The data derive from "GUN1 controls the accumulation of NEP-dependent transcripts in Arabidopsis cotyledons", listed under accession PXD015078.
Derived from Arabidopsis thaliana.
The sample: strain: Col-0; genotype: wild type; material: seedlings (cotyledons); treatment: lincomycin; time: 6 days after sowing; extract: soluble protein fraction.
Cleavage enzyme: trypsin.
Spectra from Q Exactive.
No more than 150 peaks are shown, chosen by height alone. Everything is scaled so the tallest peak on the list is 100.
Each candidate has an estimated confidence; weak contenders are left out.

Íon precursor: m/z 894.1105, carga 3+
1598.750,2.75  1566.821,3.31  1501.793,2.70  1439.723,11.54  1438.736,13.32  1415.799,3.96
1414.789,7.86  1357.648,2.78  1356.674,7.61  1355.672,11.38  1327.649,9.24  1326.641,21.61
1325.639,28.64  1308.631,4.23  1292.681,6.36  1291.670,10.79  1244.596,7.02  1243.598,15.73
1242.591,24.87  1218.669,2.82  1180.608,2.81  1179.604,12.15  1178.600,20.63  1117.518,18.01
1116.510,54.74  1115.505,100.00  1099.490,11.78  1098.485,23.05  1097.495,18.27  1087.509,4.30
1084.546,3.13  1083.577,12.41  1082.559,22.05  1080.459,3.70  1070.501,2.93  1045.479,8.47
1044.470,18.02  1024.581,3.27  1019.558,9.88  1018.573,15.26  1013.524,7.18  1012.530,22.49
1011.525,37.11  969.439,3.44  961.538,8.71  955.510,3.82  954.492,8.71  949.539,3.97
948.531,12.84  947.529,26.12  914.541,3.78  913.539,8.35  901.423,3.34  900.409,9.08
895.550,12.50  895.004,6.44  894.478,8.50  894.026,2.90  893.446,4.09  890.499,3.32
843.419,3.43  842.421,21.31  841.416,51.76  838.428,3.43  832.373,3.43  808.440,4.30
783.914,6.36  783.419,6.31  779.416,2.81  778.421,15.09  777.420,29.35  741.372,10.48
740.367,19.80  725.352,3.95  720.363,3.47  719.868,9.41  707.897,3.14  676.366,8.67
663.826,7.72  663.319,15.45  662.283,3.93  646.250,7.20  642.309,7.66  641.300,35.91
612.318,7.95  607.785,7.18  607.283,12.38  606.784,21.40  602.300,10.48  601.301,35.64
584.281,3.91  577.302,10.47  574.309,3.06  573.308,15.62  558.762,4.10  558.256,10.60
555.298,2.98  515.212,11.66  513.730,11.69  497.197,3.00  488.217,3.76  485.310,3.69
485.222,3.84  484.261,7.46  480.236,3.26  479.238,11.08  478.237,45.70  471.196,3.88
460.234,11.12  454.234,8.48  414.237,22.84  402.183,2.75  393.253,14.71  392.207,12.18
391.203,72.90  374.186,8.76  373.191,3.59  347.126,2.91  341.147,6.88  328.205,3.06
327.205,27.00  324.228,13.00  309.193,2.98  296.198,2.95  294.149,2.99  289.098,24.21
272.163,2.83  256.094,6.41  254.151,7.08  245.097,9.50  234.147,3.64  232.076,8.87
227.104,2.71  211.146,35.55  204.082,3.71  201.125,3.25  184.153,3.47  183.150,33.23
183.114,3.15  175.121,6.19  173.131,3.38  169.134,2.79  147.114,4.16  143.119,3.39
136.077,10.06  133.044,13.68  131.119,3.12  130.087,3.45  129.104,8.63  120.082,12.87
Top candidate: FPENLPSDSGAPLLC(cam)AGITVYSPM(ox)K
Posterior probability: 0.99
Modifications: carbamidomethylation on C15 and oxidation on M24 | Formula: C119H186N28O38S2 | Calculated mass: 2679.2924 Da | Intensity explained: 79% | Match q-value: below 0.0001 | Source protein: Probable cinnamyl alcohol dehydrogenase 9 (CAD9, P42734) | Taxon: Arabidopsis thaliana | Neutral mass: 2679.310 Da
Annotated peaks: 147.114 (y1) | 294.149 (y2) | 391.203 (y3) | 478.237 (y4) | 641.300 (y5) | 740.367 (y6) | 841.416 (y7) | 954.492 (y8) | 1011.525 (y9) | 1082.559 (y10) | 1242.591 (y11) | 1355.672 (y12) | 783.419 (y14^2) | 488.217 (b4) | 601.301 (b5) | 900.409 (b8) | 1044.470 (b10) | 1115.505 (b11) | 1325.639 (b13) | 1438.736 (b14) | 1598.750 (b15) | 129.104 (y1-18) | 130.087 (y1-17) | 327.205 (y3-64) | 373.191 (y3-18) | 414.237 (y4-64) | 577.302 (y5-64) | 676.366 (y6-64) | 777.420 (y7-64) | 890.499 (y8-64) | 947.529 (y9-64) | 1178.600 (y11-64) | 1291.670 (y12-64) | 838.428 (y16-18^2) | 471.196 (b4-17) | 584.281 (b5-17) | 969.439 (b9-18) | 1097.495 (b11-18) | 1098.485 (b11-17) | 1308.631 (b13-17) | 573.308 (a5) | 1087.509 (a11) | 173.131 (internal-TV-28) | 183.114 (internal-TV-18) | 183.150 (internal-LP-28) | 201.125 (internal-TV) | 204.082 (internal-C(cam)A-28) | 211.146 (internal-LP) | 227.104 (internal-PE) | 232.076 (internal-C(cam)A) | 245.097 (internal-PM(ox)) | 254.151 (internal-GIT-18) | 272.163 (internal-GIT) | 289.098 (internal-C(cam)AG) | 324.228 (internal-PLL) | 341.147 (internal-PEN) | 402.183 (internal-LC(cam)AG) | 454.234 (internal-PENL) | 484.261 (internal-PLLC(cam)) | 515.212 (internal-PSDSGA) | 555.298 (internal-PLLC(cam)A) | 612.318 (internal-PLLC(cam)AG) | 120.082 (immonium F) | 133.044 (immonium C(cam)) | 136.077 (immonium Y) | 184.153 (internal-LP-28+i) | 328.205 (y3-64+i) | 392.207 (y3+i) | 479.238 (y4+i) | 574.309 (a5+i) | 602.300 (b5+i) | 642.309 (y5+i) | 741.372 (y6+i) | 778.421 (y7-64+i) | 783.914 (y14^2+i) | 842.421 (y7+i) | 843.419 (y7+2i) | 948.531 (y9-64+i) | 949.539 (y9-64+2i) | 1012.530 (y9+i) | 1045.479 (b10+i) | 1099.490 (b11-17+i) | 1116.510 (b11+i) | 1117.518 (b11+2i) | 1179.604 (y11-64+i) | 1180.608 (y11-64+2i) | 1243.598 (y11+i) | 1244.596 (y11+2i) | 1292.681 (y12-64+i) | 1326.641 (b13+i) | 1327.649 (b13+2i) | 1356.674 (y12+i)